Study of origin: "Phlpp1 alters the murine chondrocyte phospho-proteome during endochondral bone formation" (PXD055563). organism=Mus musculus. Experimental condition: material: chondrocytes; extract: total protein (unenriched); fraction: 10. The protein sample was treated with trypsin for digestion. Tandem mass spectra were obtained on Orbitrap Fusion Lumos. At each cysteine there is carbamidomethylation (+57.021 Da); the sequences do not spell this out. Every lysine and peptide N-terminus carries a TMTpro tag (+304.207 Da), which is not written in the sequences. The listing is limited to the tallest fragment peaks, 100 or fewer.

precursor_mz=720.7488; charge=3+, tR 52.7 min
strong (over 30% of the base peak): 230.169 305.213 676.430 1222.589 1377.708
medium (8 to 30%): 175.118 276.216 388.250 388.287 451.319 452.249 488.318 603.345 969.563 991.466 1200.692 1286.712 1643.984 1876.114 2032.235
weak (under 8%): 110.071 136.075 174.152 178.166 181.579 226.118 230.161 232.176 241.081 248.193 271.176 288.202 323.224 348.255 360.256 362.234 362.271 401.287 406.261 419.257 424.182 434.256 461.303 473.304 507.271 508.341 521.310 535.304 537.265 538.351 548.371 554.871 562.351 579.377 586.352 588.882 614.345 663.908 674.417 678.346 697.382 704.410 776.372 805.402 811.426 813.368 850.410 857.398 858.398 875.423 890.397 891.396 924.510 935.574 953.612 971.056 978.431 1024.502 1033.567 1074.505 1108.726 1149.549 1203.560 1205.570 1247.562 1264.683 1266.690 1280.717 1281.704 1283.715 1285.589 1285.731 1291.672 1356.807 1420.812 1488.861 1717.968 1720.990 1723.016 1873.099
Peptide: M[Oxidation]PEM[Oxidation]NIKPQK - high, 99%
Modifications: oxidation on M1 and oxidation on M4 | Formula: C76[13C]21H165N17[15N]6O26S2 | Calculated monoisotopic mass: 2159.2264 Da | Cleavages seen: 6 of 9 | Protein: AHNAK nucleoprotein (Ahnak, E9Q616) | Organism: Mus musculus | Measured neutral mass: 2159.225 Da
Fragment annotation: y1 451.319; y2 579.377; y3 676.430; y4 1108.726; y4²⁺ 554.871; b1 452.249; b3 678.346; y2-NH3 562.351; b3-CH4SO 614.345; b5-CH4SO 875.423; b7-CH4SO 1420.812; a2 521.310; cleaved tag 305.213